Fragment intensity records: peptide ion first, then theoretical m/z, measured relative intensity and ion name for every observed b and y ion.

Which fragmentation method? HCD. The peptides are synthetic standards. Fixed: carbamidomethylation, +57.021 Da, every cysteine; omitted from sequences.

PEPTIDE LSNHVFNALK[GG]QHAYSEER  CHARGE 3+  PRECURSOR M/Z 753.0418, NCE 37
891.396  100.0 <y7+>
754.337  99.0 <y6+>
683.299  66.0 <y5+>
1019.454  57.0 <y8+>
304.162  49.0 <y2+>
175.119  46.0 <y1+>
452.225  32.0 <b4+>
1261.592  30.0 <y9+>
201.123  27.0 <b2+>
520.236  25.0 <y4+>
551.294  23.0 <b5+>
853.916  23.0 <y13++>
883.442  21.0 <b8+>
996.526  15.0 <b9+>
780.382  12.0 <y12++>
812.405  12.0 <b7+>
631.300  11.0 <y9++>
687.842  10.0 <y10++>
446.201  9.0 <y7++>
903.450  9.0 <y14++>

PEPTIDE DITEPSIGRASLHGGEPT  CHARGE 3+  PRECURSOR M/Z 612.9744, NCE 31
689.857  100.0 <y14++>
804.902  66.0 <y16++>
217.118  52.0 <y2+>
229.118  32.0 <b2+>
754.379  13.0 <y15++>
330.166  10.0 <b3+>
597.263  6.0 <y6+>
120.066  3.0 <y1+>
641.331  3.0 <y13++>
1378.707  3.0 <y14+>
746.381  2.0 <b15++>
1081.538  2.0 <y11+>
459.209  1.0 <b4+>
541.273  1.0 <y11++>
597.815  1.0 <y12++>
710.347  1.0 <y7+>
810.902  1.0 <b16++>

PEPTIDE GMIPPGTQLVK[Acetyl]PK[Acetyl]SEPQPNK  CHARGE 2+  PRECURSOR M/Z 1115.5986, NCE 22
965.026  100.0 <y17++>
1066.553  8.0 <y9+>
1164.645  7.0 <b11+>
994.539  4.0 <b10+>
1021.568  4.0 <y18++>
1236.658  4.0 <y10+>
358.208  2.0 <y3+>
583.320  2.0 <y5+>
1335.727  2.0 <y11+>
654.328  1.0 <b7+>
895.471  1.0 <b9+>
1448.811  1.0 <y12+>
1576.869  1.0 <y13+>
1831.991  1.0 <y16+>

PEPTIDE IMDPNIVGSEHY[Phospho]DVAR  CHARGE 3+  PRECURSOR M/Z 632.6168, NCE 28
768.846  100.0 <y13++>
826.359  58.0 <y14++>
891.879  24.0 <y15++>
1113.436  24.0 <y9+>
606.756  19.0 <y10++>
1212.505  18.0 <y10+>
557.222  13.0 <y9++>
720.319  12.0 <y12++>
663.298  11.0 <y11++>
245.132  10.0 <b2+>
360.159  9.0 <b3+>
345.224  5.0 <y3+>
840.340  5.0 <y6+>
1056.415  5.0 <y8+>
571.254  3.0 <b5+>
703.281  3.0 <y5+>
175.119  2.0 <y1+>
246.156  1.0 <y2+>
420.674  1.0 <y6++>
528.711  1.0 <y8++>
1325.589  1.0 <y11+>

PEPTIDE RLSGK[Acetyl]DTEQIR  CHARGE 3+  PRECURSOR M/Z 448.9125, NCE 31
545.304  100.0 <y4+>
416.262  95.0 <y3+>
761.379  92.0 <y6+>
646.352  86.0 <y5+>
584.352  76.0 <b5+>
699.378  62.0 <b6+>
175.119  55.0 <y1+>
414.246  48.0 <b4+>
288.203  39.0 <y2+>
357.224  19.0 <b3+>
270.192  18.0 <b2+>
400.717  14.0 <b7++>
292.679  9.0 <b5++>
800.426  9.0 <b7+>
350.193  5.0 <b6++>
929.469  4.0 <b8+>
323.680  2.0 <y5++>
1057.527  2.0 <b9+>

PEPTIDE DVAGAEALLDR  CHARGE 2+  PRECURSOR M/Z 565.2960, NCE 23
915.489  100.0 <y9+>
215.103  76.0 <b2+>
844.452  76.0 <y8+>
458.248  60.0 <y9++>
716.394  47.0 <y6+>
587.351  35.0 <y5+>
286.140  29.0 <b3+>
516.314  21.0 <y4+>
403.230  20.0 <y3+>
787.431  20.0 <y7+>
414.198  19.0 <b5+>
343.161  14.0 <b4+>
290.146  12.0 <y2+>
543.241  9.0 <b6+>
614.278  8.0 <b7+>
727.362  6.0 <b8+>
175.119  4.0 <y1+>
394.219  4.0 <y7++>
840.446  3.0 <b9+>
422.730  2.0 <y8++>
507.783  2.0 <y10++>

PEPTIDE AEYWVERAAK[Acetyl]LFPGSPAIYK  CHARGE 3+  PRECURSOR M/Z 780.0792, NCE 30
832.456  100.0 <y8+>
416.732  30.0 <y8++>
623.814  30.0 <b10++>
979.525  15.0 <y9+>
1246.621  15.0 <b10+>
1359.706  13.0 <b11+>
591.350  12.0 <y5+>
1076.516  11.0 <b9+>
201.087  10.0 <b2+>
735.404  9.0 <y7+>
895.004  9.0 <y16++>
310.176  8.0 <y2+>
364.150  7.0 <b3+>
988.044  7.0 <y17++>
845.470  5.0 <y15++>
1069.575  5.0 <y18++>
1506.774  5.0 <b12+>
147.113  4.0 <y1+>
490.266  4.0 <y9++>
550.230  4.0 <b4+>
678.382  4.0 <y6+>
780.948  4.0 <y14++>
934.442  4.0 <b7+>
1092.609  4.0 <y10+>
423.260  2.0 <y3+>
680.356  2.0 <b11++>
1005.479  2.0 <b8+>

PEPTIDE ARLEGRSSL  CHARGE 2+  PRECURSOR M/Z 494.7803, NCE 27
761.415  100.0 <y7+>
519.289  92.3 <y5+>
470.272  69.2 <b4+>
342.201  53.9 <b6++>
429.233  38.5 <b8++>
648.331  38.5 <y6+>
228.146  30.8 <b2+>
385.717  30.8 <b7++>
132.102  23.1 <y1+>
219.134  23.1 <y2+>
459.262  7.7 <y8++>

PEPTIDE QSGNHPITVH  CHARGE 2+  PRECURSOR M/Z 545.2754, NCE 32
156.077  100.0 <y1+>
566.330  31.0 <y5+>
255.145  10.0 <y2+>
356.193  10.0 <y3+>
481.246  8.0 <y9++>
934.474  8.0 <b9+>
524.221  6.0 <b5+>
817.432  6.0 <y7+>
352.198  5.0 <y6++>
409.219  5.0 <y7++>
874.453  5.0 <y8+>
437.730  4.0 <y8++>
216.098  3.0 <b2+>
469.277  3.0 <y4+>
703.389  3.0 <y6+>
835.406  3.0 <b8+>
387.162  2.0 <b4+>
734.358  2.0 <b7+>
961.485  2.0 <y9+>
273.119  1.0 <b3+>

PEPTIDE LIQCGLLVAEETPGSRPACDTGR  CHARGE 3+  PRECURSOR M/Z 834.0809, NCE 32
802.360  100.0 <y15++>
851.894  79.0 <y16++>
1073.504  73.0 <y20++>
908.436  70.0 <y17++>
993.489  63.0 <y19++>
333.188  47.0 <y3+>
1137.534  34.0 <y21++>
637.799  23.0 <y12++>
766.842  23.0 <y14++>
227.175  18.0 <b2+>
702.320  17.0 <y13++>
964.978  17.0 <y18++>
587.275  16.0 <y11++>
355.234  15.0 <b3+>
572.286  10.0 <b5+>
776.336  10.0 <y7+>
175.119  5.0 <y1+>
685.370  5.0 <b6+>
798.454  3.0 <b7+>
1194.076  3.0 <y22++>
232.140  2.0 <y2+>
515.265  2.0 <b4+>
510.238  1.0 <y9++>
608.246  1.0 <y5+>
897.523  1.0 <b8+>
1274.591  1.0 <y12+>

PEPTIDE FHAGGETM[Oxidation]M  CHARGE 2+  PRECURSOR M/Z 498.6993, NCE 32
285.135  100.0 <b2+>
700.305  54.6 <b7+>
150.058  50.0 <y1+>
356.172  36.0 <b3+>
599.257  36.0 <b6+>
297.094  27.9 <y2+>
847.340  17.4 <b8+>
470.215  11.6 <b5+>
413.193  8.1 <b4+>
398.141  5.8 <y3+>
350.656  4.7 <b7++>
424.174  3.5 <b8++>
300.132  2.3 <b6++>

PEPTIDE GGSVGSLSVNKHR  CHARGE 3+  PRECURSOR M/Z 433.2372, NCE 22
499.281  100.0 <y9++>
548.815  17.0 <y10++>
592.331  11.0 <y11++>
470.770  7.0 <y8++>
202.082  4.0 <b3+>
115.050  2.0 <b2+>
301.151  2.0 <b4+>
312.178  2.0 <y2+>
370.712  2.0 <y6++>
554.316  1.0 <y4+>

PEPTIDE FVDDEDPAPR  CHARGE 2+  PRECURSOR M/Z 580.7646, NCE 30
914.385  100.0 <y8+>
440.262  91.0 <y4+>
247.144  24.0 <b2+>
799.358  16.0 <y7+>
555.289  10.0 <y5+>
684.331  10.0 <y6+>
1013.453  9.0 <y9+>
362.171  7.0 <b3+>
272.172  6.0 <y2+>
477.198  3.0 <b4+>
175.119  2.0 <y1+>
343.209  2.0 <y3+>
721.268  2.0 <b6+>